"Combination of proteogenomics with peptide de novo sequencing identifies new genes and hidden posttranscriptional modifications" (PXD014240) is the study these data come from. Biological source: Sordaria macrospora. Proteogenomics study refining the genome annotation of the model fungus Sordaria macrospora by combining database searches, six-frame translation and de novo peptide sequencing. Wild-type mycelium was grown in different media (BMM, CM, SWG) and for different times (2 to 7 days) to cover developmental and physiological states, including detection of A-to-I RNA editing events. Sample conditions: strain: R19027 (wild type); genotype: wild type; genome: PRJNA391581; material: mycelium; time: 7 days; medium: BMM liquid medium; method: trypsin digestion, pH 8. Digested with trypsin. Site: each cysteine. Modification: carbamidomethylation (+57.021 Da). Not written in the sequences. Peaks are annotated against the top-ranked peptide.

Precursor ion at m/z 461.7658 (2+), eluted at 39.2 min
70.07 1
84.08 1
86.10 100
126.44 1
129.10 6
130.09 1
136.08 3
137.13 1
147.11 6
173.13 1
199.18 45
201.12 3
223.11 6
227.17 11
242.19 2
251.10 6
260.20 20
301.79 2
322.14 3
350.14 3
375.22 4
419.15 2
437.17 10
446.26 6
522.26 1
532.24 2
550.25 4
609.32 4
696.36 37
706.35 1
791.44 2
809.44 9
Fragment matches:
147.11: y_1 +K
260.20: y_2 +L
375.22: y_3 +D
446.26: y_4 +A
609.32: y_5 +Y
696.36: y_6 +S
809.44: y_7 +L
227.17: b_2 +IL
129.10: y_1-18
130.09: y_1-17
242.19: y_2-18
199.18: a_2
173.13: int. LS-28
201.12: int. LS
223.11: int. SY-28
251.10: int. SY
322.14: int. SYA
350.14: int. YAD
437.17: int. SYAD
84.08: imm. K-17
86.10: imm. L/I
136.08: imm. Y
Candidate: ILSYADLK
Estimated confidence: 99%
Competing matches: nothing close
Mods: none
Formula: C43H71N9O13
Calculated mass: 921.5171 Da
Error: -0.1 ppm
Explained intensity: 94%
Residues the ladder does not order: none